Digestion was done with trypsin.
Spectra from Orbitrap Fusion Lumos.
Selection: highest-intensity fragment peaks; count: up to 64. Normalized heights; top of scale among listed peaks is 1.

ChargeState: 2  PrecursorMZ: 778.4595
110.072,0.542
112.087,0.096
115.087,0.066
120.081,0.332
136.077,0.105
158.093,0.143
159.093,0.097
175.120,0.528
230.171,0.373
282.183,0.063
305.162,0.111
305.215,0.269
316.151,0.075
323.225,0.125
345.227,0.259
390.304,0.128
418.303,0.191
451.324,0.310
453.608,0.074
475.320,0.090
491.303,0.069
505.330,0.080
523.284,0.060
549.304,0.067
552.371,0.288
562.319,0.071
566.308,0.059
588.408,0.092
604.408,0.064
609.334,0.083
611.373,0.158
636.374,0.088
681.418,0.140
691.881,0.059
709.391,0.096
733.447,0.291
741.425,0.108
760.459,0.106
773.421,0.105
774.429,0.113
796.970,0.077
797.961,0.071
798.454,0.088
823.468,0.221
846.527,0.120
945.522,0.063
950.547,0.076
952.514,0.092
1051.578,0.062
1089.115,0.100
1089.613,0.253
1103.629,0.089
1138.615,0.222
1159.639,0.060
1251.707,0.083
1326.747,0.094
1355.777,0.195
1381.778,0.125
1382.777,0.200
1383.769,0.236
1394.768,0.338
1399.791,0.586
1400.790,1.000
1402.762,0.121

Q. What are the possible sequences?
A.
1. (+304.21)-LSVELTSSLFR (confidence 99%)

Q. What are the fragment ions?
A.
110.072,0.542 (unassigned)
112.087,0.096 (immonium R-NH3)
115.087,0.066 (unassigned)
120.081,0.332 (immonium F)
136.077,0.105 (unassigned)
158.093,0.143 (y1-NH3)
159.093,0.097 (unassigned)
175.120,0.528 (y1)
230.171,0.373 (unassigned)
282.183,0.063 (unassigned)
305.162,0.111 (y2-NH3)
305.215,0.269 (tag ion)
316.151,0.075 (int SVE)
323.225,0.125 (unassigned)
345.227,0.259 (unassigned)
390.304,0.128 (a1)
418.303,0.191 (b1)
451.324,0.310 (unassigned)
453.608,0.074 (unassigned)
475.320,0.090 (unassigned)
491.303,0.069 (unassigned)
505.330,0.080 (b2)
523.284,0.060 (unassigned)
549.304,0.067 (unassigned)
552.371,0.288 (unassigned)
562.319,0.071 (unassigned)
566.308,0.059 (unassigned)
588.408,0.092 (unassigned)
604.408,0.064 (b3)
609.334,0.083 (y5)
611.373,0.158 (unassigned)
636.374,0.088 (unassigned)
681.418,0.140 (unassigned)
691.881,0.059 (unassigned)
709.391,0.096 (unassigned)
733.447,0.291 (b4)
741.425,0.108 (unassigned)
760.459,0.106 (unassigned)
773.421,0.105 (unassigned)
774.429,0.113 (unassigned)
796.970,0.077 (unassigned)
797.961,0.071 (unassigned)
798.454,0.088 (unassigned)
823.468,0.221 (y7)
846.527,0.120 (b5)
945.522,0.063 (unassigned)
950.547,0.076 (unassigned)
952.514,0.092 (y8)
1051.578,0.062 (y9)
1089.115,0.100 (unassigned)
1089.613,0.253 (unassigned)
1103.629,0.089 (b8-H2O)
1138.615,0.222 (y10)
1159.639,0.060 (unassigned)
1251.707,0.083 (unassigned)
1326.747,0.094 (unassigned)
1355.777,0.195 (unassigned)
1381.778,0.125 (b10)
1382.777,0.200 (b10 isotope)
1383.769,0.236 (b10 2nd isotope)
1394.768,0.338 (unassigned)
1399.791,0.586 (unassigned)
1400.790,1.000 (unassigned)
1402.762,0.121 (unassigned)

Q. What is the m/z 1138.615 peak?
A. m/z 1138.615: y10, the last 10 residues (SVELTSSLFR), charge 1+.

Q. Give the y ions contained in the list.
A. y1, y5, y7, y8, y9 and y10.

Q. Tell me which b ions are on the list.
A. b1, b2, b3, b4, b5 and b10.

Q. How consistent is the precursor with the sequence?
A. That is an error of +6.6 ppm, since the calculated m/z is 778.4544.